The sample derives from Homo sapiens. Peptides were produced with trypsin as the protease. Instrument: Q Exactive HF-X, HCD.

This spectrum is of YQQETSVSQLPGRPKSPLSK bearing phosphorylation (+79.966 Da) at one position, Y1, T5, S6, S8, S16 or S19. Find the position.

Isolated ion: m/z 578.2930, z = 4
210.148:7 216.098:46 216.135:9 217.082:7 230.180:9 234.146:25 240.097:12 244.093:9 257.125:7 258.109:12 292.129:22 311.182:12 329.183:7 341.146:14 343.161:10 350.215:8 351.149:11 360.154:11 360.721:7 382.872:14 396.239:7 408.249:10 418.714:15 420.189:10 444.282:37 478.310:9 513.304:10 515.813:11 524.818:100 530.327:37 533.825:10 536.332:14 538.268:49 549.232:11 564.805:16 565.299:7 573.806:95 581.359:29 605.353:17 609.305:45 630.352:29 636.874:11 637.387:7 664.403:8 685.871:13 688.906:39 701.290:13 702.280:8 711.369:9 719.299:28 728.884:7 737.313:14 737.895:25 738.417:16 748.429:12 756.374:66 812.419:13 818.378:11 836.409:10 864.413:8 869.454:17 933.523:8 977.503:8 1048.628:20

The site is S16, that is, YQQETSVSQLPGRPKS(+79.97)PLSK. Judged by y2 at 234.146 and y4 at 444.282, the fit is to S16 and not to S19. On the basis of y7++ at 418.714, y10++ at 573.806 and y11++ at 630.352, the site that fits is S16, not S8. Placement on S16 fits y10++ at 573.806, y11++ at 630.352 and y13++ at 737.895; placement on S6 does not.

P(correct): 0.99
Assigned peaks: y2 = 234.146 | y4 = 444.282 | y7++ = 418.714 | y10++ = 573.806 | y10+++ = 382.872 | y11++ = 630.352 | y13++ = 737.895 | b2 = 292.129 | b3 = 420.189 | b4 = 549.232 | b6 = 737.313 | y2-H2O = 216.135 | y5-H3PO4 = 513.304 | y10-H3PO4 = 1048.628 | y10-H3PO4++ = 524.818 | y10-H2O++ = 564.805 | y10-NH3++ = 565.299 | y11-H3PO4++ = 581.359 | y12-NH3++ = 685.871 | y13-H3PO4++ = 688.906 | y13-H2O++ = 728.884 | b6-H2O = 719.299 | b7-H2O = 818.378 | int(SQ) = 216.098 | int(QE-H2O) = 240.097 | int(QQ) = 257.125 | int(QE) = 258.109 | int(PGR) = 311.182 | int(SQL) = 329.183 | int(PGRPK) = 536.332